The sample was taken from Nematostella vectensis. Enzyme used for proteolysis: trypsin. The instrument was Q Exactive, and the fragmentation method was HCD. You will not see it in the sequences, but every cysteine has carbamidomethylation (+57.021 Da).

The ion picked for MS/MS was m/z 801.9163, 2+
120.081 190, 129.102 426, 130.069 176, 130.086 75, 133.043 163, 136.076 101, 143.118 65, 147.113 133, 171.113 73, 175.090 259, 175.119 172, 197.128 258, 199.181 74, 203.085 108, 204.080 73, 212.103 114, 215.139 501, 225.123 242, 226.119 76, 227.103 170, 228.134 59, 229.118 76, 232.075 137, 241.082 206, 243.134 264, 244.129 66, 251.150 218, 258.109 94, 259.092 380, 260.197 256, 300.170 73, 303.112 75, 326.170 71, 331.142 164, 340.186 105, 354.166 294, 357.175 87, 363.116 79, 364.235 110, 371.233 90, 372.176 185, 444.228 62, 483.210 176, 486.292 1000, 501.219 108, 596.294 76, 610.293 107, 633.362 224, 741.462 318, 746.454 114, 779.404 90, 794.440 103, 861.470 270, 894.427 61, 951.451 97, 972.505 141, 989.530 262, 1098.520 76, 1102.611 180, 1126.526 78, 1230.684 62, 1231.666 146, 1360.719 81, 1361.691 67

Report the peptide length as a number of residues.
13 amino acid residues.

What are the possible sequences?
ELEELQDLFPEIK, 0.99

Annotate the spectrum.
120.08 → immonium F
129.10 → y1-H2O
130.09 → y1-NH3
147.11 → y1
215.14 → a2
225.12 → b2-H2O
227.10 → internal PE
229.12 → internal DL
241.08 → internal EE-H2O
243.13 → b2
259.09 → internal EE
260.20 → y2
340.19 → internal PEI
354.17 → b3-H2O
357.18 → internal LQD
371.23 → y3-H2O
372.18 → b3
483.21 → b4-H2O
486.29 → y4
501.22 → b4
596.29 → b5-H2O
633.36 → y5
861.47 → y7
972.51 → y8-NH3
989.53 → y8
1102.61 → y9
1231.67 → y10

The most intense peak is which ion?
m/z 486.292 = y4; the last 4 residues (PEIK), charge 1+.

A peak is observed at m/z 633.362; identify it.
Identity of m/z 633.362: y5 - the last 5 residues (FPEIK), charge 1+.